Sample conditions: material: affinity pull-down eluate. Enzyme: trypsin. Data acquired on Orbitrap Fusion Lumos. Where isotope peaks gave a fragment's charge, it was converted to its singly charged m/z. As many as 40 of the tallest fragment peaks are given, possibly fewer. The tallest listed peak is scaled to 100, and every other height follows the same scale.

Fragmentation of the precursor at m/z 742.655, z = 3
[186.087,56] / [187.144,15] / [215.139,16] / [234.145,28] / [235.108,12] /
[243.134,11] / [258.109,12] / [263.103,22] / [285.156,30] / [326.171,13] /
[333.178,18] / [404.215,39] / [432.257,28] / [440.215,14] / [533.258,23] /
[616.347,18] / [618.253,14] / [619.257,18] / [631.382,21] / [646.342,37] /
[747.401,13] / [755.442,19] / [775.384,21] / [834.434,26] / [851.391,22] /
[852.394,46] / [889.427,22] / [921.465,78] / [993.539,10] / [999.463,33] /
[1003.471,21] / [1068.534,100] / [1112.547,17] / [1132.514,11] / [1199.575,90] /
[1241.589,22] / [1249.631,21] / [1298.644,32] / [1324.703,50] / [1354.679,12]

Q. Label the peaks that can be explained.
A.
mz,ion
235.108,a2+
258.109,internal-EAG
263.103,b2+
333.178,y3+
404.215,y4+
533.258,y5+
646.342,y6+
775.384,y7+
889.427,y8+
1003.471,y9+
1132.514,y10+

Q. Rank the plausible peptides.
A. FDMSLQQDEENNELEAGEK
P(correct): 99%

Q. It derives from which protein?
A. Protein RER1 (RER1, P25560), residues 86 to 104.

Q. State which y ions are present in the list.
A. y3, y4, y5, y6, y7, y8, y9 and y10.